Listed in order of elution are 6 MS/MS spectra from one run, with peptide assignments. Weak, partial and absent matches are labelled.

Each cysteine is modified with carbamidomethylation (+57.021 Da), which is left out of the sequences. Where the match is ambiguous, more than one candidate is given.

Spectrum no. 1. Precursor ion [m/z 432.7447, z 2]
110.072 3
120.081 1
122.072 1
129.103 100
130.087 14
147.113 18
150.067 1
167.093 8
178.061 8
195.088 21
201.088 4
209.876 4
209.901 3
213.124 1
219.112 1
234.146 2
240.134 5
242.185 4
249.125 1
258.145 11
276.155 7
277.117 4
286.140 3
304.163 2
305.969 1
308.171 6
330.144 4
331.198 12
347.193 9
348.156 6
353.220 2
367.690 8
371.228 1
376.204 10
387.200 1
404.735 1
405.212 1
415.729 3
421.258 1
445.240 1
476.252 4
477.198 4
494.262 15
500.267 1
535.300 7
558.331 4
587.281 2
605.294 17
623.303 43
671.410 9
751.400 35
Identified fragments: 147.113 is y1 +K, 276.155 is y2 +E, 347.193 is y3 +A, 494.262 is y4 +F, 623.303 is y5 +E, 751.400 is y6 +K, 376.204 is y6^2, 242.185 is b2 +IK, 371.228 is b3 +E, 129.103 is y1-H2O, 130.087 is y1-NH3, 258.145 is y2-H2O, 476.252 is y4-H2O, 605.294 is y5-H2O, 367.690 is y6-NH3^2, 353.220 is b3-H2O, 201.088 is int AE, 219.112 is int FA, 249.125 is int EF-CO, 277.117 is int EF, 330.144 is int EFA-H2O, 348.156 is int EFA, 387.200 is int KEF-H2O, 405.212 is int KEF, 477.198 is int EFAE, 120.081 is imm F
Putative peptide: IKEFAEK
Confidence in the match: high
Molecular formula: C40H65N9O12; Calculated mass: 863.4753 Da; Precursor mass error: -0.5 ppm; Matched intensity: 74%; Bond coverage: 6 of 6; Protein: Indolepyruvate oxidoreductase subunit IorA (iorA, Q181W5); Measured neutral mass: 863.475 Da
Probable co-eluting peptide: GHLLNPSK (2+, m/z 433.25): 195.088 is b2, 234.146 is y2, 308.171 is b3, 331.198 is y3, 421.258 is b4, 445.240 is y4, 535.300 is b5, 671.410 is y6

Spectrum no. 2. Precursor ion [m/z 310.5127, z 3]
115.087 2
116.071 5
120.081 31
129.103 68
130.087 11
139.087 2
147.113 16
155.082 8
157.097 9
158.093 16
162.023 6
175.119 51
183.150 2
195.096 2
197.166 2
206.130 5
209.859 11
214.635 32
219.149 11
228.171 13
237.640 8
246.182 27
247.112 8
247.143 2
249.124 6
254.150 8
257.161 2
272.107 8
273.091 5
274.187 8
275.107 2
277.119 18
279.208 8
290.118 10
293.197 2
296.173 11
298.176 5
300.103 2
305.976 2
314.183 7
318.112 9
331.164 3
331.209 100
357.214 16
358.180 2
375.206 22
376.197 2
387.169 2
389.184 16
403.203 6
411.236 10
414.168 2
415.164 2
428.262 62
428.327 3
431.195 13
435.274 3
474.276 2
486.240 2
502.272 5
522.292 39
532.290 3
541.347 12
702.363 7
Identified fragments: 175.119 is y1 +R, 274.187 is y2 +V, 428.262 is y4 +GP, 214.635 is y4^2, 502.272 is b4, 158.093 is y1-NH3, 257.161 is y2-NH3, 411.236 is y4-NH3, 474.276 is a4, 254.150 is int GPV, 431.195 is int EIMG
Putative peptide: KEIMGPVR
Confidence in the match: very low
Other contenders: KEIMPGVR (very low)
Two adjacent residues could be the other way round.
Measured neutral mass: 928.516 Da

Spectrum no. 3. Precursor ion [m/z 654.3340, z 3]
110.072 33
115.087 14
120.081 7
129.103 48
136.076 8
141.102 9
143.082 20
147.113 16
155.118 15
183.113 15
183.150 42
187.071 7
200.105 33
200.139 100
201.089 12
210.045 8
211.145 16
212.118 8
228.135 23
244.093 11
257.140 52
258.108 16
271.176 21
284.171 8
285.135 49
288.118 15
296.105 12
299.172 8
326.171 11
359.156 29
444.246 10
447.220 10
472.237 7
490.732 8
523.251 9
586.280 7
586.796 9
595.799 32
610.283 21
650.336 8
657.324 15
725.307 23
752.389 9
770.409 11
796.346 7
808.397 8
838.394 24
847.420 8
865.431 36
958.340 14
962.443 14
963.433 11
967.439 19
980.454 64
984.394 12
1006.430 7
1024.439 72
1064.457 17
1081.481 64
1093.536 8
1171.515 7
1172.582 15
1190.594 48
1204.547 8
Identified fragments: no ion series assigned
Putative peptide: no peptide assigned
Measured neutral mass: 1959.980 Da
Several fragments fit a peptide of similar m/z: NINELDSNFDK (2+, m/z 654.81): 147.113 is y1, 228.135 is b2, 523.251 is y4, 610.283 is y5, 725.307 is y6, 838.394 is y7, 967.439 is y8, 1081.481 is y9

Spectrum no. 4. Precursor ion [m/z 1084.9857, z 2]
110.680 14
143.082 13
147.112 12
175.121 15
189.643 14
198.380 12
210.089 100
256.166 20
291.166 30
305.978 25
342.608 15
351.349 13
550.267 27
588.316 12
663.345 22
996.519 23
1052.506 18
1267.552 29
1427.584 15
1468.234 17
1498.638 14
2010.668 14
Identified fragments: 147.112 is y1 +K, 291.166 is y3 +GS, 550.267 is y5 +CV, 663.345 is y6 +L, 1267.552 is y11, 1427.584 is y12 +C, 1498.638 is y13 +A, 256.166 is b3 +IAA
Putative peptide: IAAAQESACSECDILCVGSK
Confidence in the match: high
Molecular formula: C86H145N25O34S3; Calculated mass: 2167.9548 Da; Precursor mass error: +0.9 ppm; Matched intensity: 36%; Bond coverage: 8 of 19; Protein: Sialate O-acetylesterase domain-containing protein (CD630_22370, Q185A9); Measured neutral mass: 2167.957 Da

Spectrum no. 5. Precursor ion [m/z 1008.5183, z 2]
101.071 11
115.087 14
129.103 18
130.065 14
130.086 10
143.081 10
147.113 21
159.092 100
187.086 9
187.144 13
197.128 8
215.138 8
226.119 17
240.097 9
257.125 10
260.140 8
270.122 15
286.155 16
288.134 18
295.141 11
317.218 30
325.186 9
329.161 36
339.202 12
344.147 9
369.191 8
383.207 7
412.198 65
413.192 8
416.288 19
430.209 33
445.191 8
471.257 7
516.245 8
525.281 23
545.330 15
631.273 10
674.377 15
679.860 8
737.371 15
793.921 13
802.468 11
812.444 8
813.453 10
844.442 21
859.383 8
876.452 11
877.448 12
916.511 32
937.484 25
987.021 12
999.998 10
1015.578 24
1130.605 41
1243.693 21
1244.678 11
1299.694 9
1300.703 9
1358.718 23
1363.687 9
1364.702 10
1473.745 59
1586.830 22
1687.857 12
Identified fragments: 147.113 is y1 +K, 545.330 is y4 +REL, 674.377 is y5 +E, 802.468 is y6 +K, 916.511 is y7 +N, 1473.745 is y12, 737.371 is y12^2, 1586.830 is y13 +L, 793.921 is y13^2, 129.103 is y1-H2O, 130.086 is y1-NH3, 999.998 is precursor-NH3^2
Putative peptide: DISNLIEEEGNKERELK
Confidence in the match: high
Molecular formula: C84H142N24O33; Calculated mass: 2015.0171 Da; Precursor mass error: +2.4 ppm; Matched intensity: 22%; Bond coverage: 7 of 16; Protein: Uncharacterized protein (CD630_16420, Q186J5); Measured neutral mass: 2015.022 Da

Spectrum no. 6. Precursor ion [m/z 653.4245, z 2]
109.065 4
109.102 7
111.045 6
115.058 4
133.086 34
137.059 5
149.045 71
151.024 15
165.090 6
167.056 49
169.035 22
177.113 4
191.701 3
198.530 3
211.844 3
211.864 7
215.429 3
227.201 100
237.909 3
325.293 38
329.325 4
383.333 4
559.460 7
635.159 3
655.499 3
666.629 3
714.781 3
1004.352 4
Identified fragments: no ion series assigned
Putative peptide: no reliable match
Measured neutral mass: 1304.834 Da

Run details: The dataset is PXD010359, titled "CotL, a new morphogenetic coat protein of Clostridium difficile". The sample is from Clostridioides difficile 630. The study characterises CotL, a spore coat protein of Clostridioides difficile needed for assembly of the spore coat and exosporium. Shotgun proteomics of purified spores was used to identify spore proteins. Only one run, from strain 630 spores, is deposited here. Sample details: strain: 630; material: spores; extract: total spore proteins, urea 8 M. Proteins were subjected to digestion with trypsin. Data were collected with HCD fragmentation on Q Exactive HF.